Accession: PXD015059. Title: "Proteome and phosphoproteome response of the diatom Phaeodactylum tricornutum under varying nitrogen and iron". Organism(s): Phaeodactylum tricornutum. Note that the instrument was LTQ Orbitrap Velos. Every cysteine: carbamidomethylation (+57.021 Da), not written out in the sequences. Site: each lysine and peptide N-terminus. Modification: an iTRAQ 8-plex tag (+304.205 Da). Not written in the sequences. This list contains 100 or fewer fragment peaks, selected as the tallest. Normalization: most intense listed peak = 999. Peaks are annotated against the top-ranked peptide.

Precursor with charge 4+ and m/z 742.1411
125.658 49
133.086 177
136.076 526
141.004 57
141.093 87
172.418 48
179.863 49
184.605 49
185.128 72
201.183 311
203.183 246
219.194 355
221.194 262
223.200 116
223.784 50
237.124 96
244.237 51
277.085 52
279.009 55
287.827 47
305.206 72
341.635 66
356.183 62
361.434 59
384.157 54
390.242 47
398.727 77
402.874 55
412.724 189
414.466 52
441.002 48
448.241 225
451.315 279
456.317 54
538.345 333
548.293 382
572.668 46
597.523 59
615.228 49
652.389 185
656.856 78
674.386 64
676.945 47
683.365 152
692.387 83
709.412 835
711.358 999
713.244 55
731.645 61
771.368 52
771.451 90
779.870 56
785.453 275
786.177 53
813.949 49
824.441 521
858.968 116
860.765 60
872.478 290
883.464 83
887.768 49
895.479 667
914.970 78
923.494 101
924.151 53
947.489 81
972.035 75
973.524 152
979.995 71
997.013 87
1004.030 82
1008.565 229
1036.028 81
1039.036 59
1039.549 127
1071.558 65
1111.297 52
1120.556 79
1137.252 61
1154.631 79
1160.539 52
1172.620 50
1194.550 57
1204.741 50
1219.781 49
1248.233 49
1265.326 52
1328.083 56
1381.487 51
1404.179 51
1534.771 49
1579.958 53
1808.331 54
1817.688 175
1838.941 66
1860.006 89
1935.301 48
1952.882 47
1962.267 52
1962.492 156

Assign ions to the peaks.
y1 451.32
y2 538.35
y3 652.39
y4 709.41
y5 872.48
y6 973.52
y7 1120.56
y10^2+ 914.97
y12^2+ 1036.03
y13^2+ 1071.56
b3 548.29
b4 711.36
b5 824.44
b6 895.48
b7 1008.57
b9^2+ 785.45
b10^2+ 858.97
b11^2+ 923.49
b12^2+ 997.01
y4-NH3 692.39
y12-CH4SO^2+ 1004.03
y13-CH4SO^2+ 1039.55
b13-NH3^2+ 1039.04
a4 683.37
internal-IA 185.13
internal-M[+15.9949]E 277.09
imm. Y 136.08
whole tag 305.21

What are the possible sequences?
{"GGEYIALEKM[+15.9949]EM[+15.9949]TYGNSK": "99%"}

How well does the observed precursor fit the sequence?
The mass error is +0.4 ppm, as the calculated m/z is 742.1408.

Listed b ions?
b3, b4, b5, b6, b7, b9, b10, b11 and b12.

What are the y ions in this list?
y1, y2, y3, y4, y5, y6, y7, y10, y12 and y13.

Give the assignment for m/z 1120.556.
m/z 1120.556 is identified as y7, representing the last 7 residues (MTYGNSK), charge 1+.